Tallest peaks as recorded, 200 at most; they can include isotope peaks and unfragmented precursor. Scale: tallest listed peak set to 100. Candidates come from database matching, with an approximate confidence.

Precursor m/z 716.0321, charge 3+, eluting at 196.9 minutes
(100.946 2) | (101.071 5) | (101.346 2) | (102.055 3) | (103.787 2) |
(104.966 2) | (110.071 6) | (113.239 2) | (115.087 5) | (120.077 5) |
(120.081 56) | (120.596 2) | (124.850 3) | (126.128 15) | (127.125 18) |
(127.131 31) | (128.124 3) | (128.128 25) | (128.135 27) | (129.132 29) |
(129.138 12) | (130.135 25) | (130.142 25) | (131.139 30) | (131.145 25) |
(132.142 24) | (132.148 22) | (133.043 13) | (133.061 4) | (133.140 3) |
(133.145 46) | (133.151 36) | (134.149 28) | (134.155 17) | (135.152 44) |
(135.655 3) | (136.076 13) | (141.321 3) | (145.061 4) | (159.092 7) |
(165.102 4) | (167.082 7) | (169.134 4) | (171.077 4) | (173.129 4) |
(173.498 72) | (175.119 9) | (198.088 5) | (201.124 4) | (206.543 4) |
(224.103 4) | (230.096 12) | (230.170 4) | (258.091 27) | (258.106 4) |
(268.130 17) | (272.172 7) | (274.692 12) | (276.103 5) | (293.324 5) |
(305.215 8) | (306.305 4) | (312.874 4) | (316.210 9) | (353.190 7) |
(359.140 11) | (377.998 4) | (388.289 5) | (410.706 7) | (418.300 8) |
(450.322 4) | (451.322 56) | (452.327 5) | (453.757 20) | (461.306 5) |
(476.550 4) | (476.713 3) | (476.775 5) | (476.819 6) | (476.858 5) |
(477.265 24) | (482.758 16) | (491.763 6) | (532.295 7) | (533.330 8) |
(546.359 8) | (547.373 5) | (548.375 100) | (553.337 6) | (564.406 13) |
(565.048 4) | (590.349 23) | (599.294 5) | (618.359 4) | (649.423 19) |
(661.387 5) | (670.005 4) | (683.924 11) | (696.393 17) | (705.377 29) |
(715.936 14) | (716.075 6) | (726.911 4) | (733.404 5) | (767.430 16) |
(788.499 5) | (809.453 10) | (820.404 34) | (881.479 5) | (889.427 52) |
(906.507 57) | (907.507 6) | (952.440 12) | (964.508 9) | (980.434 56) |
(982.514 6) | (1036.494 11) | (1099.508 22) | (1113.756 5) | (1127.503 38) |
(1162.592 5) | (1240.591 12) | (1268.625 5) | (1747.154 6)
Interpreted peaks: 451.322 y1 +K(+304.21), 548.375 y2 +P, 274.692 y2 2+, 649.423 y3 +T, 809.453 y4 +C(+57.02), 906.507 y5 +P, 453.757 y5 2+, 477.265 b2 +(+304.21)-GD, 590.349 b3 +L, 705.377 b4 +N(+0.98), 820.404 b5 +D, 980.434 b6 +C(+57.02), 1127.503 b7 +F, 1240.591 b8 +I, 316.210 y3-H2O 2+, 952.440 a6, 1099.508 a7, 230.096 internal PC(+57.02)-CO, 258.091 internal PC(+57.02), 359.140 internal PC(+57.02)T, 120.081 imm F, 133.043 imm C(cam), 305.215 tag ion, 126.128 reporter ion, 127.125 reporter ion, 127.131 reporter ion, 128.124 reporter ion, 128.128 reporter ion, 128.135 reporter ion, 129.132 reporter ion, 129.138 reporter ion, 130.135 reporter ion, 130.142 reporter ion, 131.139 reporter ion, 131.145 reporter ion, 132.142 reporter ion, 132.148 reporter ion, 133.140 reporter ion, 133.145 reporter ion, 133.151 reporter ion, 134.149 reporter ion, 134.155 reporter ion, 135.152 reporter ion, 452.327 y1 M+1, 907.507 y5 M+1
Plausible peptides:
1) (+304.21)-GDLN(+0.98)DC(+57.02)FIPC(+57.02)TPK(+304.21) [99%]
Chemical formula: C81[13C]14H150N18[15N]4O29S2
Theoretical neutral mass: 2145.0732 Da
Mass error: +0.6 ppm
Intensity explained: 67%
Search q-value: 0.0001
Organism: Mus musculus

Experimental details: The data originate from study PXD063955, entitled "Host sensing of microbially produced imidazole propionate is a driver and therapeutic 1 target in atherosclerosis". Sample source (organism): Mus musculus. The proteins had been digested by trypsin. The fragmentation method was HCD, and the measurements were made on Orbitrap Fusion.